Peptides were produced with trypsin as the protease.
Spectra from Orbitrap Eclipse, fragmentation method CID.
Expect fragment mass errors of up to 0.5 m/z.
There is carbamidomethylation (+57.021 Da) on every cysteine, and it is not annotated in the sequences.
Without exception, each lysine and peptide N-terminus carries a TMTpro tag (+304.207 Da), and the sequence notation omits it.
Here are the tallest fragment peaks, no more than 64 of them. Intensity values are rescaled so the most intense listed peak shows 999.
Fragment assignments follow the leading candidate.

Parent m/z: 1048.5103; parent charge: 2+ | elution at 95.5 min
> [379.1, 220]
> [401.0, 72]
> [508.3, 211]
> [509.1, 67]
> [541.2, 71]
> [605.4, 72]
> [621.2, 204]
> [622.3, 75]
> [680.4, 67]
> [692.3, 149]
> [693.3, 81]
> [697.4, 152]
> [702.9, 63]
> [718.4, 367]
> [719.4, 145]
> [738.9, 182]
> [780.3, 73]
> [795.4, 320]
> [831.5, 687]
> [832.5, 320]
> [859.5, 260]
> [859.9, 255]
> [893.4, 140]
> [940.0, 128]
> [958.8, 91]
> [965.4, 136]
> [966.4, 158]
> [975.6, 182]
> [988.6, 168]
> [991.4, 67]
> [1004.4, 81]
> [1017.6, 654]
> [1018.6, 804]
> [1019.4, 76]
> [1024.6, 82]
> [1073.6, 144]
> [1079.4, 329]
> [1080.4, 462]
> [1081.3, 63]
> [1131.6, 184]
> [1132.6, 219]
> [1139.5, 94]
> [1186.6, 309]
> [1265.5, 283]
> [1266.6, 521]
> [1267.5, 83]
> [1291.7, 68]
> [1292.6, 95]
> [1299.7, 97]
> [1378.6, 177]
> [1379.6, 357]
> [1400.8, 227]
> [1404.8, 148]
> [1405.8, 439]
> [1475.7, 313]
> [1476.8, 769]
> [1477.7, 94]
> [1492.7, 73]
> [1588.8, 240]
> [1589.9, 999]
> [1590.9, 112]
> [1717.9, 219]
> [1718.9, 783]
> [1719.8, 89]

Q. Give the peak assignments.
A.
379.1: y3+ +CEA
508.3: y4+ +E
621.2: y5+ +L
692.3: y6+ +A
965.4: y8+ +CL
1079.4: y9+ +N
1265.5: y10+ +W
1378.6: y11+ +L
605.4: b3+ +GDQ
718.4: b4+ +I
831.5: b5+ +L
1017.6: b6+ +W
1131.6: b7+ +N
1291.7: b8+ +C
1404.8: b9+ +L
1475.7: b10+ +A
1588.8: b11+ +L
1717.9: b12+ +E
509.1: y4+ isotope
622.3: y5+ isotope
693.3: y6+ isotope
719.4: b4+ isotope
832.5: b5+ isotope

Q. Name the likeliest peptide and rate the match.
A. GDQILWNCLALECEA
Posterior probability: 0.99
Other possibilities: none found

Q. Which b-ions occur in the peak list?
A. b3, b4, b5, b6, b7, b8, b9, b10, b11 and b12.

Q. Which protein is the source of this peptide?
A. Uncharacterized protein (KY5_6404c, A0A291QIL1), residues 62 to 76.

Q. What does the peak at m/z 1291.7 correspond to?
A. The ion b8+ gives the peak at m/z 1291.7; it corresponds to the first 8 residues (GDQILWNC), charge 1+.

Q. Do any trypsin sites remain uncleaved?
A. Missed sites: 0.